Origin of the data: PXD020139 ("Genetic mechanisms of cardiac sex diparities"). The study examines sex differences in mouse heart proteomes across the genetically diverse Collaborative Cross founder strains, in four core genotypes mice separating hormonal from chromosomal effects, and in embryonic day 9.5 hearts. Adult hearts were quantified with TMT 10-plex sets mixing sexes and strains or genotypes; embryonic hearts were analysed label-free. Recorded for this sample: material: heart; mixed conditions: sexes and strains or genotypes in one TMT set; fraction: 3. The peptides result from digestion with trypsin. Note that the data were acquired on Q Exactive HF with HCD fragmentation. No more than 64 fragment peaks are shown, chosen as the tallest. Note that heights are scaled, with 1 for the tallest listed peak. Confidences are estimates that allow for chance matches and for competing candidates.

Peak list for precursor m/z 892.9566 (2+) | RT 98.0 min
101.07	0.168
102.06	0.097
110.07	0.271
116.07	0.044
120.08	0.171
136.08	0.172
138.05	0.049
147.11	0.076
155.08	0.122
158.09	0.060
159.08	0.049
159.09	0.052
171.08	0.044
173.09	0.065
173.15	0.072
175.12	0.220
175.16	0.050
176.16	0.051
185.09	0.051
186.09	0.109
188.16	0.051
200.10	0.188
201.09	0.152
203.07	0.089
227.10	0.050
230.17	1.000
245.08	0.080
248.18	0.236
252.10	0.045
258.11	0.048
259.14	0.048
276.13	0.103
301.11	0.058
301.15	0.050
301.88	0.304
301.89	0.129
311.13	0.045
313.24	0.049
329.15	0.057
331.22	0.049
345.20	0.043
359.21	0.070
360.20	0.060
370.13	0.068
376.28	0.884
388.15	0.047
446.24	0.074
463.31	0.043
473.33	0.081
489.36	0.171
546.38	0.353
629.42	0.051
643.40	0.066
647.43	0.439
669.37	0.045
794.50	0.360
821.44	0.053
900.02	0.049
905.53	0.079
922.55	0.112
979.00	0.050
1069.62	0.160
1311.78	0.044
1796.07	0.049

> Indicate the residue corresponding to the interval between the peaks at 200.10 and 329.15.
The separation is 129.05, consistent with glutamate (E) at residue mass 129.04.

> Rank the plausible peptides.
AGAESDGQFQFTGIK[+229.1629] (prob. 0.99)

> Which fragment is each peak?
y1 = 376.28; y2 = 489.36; y3 = 546.38; y4 = 647.43; y5 = 794.50; y6 = 922.55; y7 = 1069.62; b3 = 200.10; b4 = 329.15; y4-H2O = 629.42; y6-NH3 = 905.53; b4-H2O = 311.13; a2 = 101.07; a4 = 301.15; int GAE = 258.11; int DGQ = 301.11; int SDGQ = 388.15; imm. E = 102.06; imm. F = 120.08; intact tag = 230.17